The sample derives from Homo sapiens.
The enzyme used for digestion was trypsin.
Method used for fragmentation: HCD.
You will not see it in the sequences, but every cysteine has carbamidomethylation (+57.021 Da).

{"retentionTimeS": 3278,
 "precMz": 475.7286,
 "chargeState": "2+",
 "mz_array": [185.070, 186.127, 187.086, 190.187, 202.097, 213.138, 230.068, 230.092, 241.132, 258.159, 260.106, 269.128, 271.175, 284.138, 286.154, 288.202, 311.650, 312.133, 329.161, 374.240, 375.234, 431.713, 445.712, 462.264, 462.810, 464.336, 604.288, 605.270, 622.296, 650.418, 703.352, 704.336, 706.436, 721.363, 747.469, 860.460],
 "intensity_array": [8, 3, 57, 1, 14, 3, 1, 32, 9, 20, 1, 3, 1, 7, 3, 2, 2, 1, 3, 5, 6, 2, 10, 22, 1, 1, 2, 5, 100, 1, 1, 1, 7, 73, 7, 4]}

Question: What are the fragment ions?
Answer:
a1: 202.10
b1: 230.09
int(VC): 260.11
y2-NH3: 271.18
y2: 288.20
y5 2+: 311.65
b2: 329.16
y3: 375.23
y4: 462.26
y5-H2O: 604.29
y5-NH3: 605.27
y5: 622.30
y6-H2O: 703.35
y6-NH3: 704.34
y6: 721.36

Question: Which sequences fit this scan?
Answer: [Carbamyl]-WVCSSLR (99%)

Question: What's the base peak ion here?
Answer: At m/z 622.296: y5, corresponding to the last 5 residues (CSSLR), charge 1+.

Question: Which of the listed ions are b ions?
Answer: b1 and b2.